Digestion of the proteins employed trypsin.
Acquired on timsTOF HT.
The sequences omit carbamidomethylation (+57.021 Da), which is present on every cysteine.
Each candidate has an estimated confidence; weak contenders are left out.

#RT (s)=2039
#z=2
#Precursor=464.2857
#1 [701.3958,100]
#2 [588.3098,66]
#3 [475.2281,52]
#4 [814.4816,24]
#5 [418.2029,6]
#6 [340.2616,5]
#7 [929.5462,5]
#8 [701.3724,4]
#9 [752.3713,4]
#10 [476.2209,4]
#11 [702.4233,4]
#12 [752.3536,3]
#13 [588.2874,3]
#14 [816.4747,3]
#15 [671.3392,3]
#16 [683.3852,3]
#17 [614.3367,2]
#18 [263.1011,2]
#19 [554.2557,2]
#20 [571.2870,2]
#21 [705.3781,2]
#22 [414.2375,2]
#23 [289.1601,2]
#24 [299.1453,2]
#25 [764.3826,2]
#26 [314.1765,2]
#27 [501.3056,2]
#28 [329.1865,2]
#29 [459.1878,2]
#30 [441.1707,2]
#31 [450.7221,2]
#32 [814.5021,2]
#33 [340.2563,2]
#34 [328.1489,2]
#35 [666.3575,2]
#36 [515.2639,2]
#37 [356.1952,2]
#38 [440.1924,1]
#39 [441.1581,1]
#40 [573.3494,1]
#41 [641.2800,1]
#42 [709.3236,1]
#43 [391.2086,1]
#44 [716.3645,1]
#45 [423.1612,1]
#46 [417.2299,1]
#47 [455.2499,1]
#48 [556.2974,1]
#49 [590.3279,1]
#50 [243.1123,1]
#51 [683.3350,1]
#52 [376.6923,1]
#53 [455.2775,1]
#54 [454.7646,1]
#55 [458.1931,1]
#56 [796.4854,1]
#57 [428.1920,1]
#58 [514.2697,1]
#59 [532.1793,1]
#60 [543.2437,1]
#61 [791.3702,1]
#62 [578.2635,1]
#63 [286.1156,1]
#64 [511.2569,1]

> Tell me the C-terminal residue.
The residue is arginine (R).

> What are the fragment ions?
289.1601	y3
418.2029	y4
475.2281	y5
588.3098	y6
701.3958	y7
814.4816	y8
340.2616	b3
458.1931	y5-NH3
571.2870	y6-NH3
683.3852	y7-H2O
455.2775	prec-H2O^2

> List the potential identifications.
ILIIGEGGR 0.99

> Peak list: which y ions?
y3, y4, y5, y6, y7 and y8.

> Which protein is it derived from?
Phosphoribosylamine--glycine ligase (purD, A0A3M7LCL0), residues 3 to 11.

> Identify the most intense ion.
Ion y7 is the peak at m/z 701.3958: the last 7 residues (IIGEGGR), charge 1+.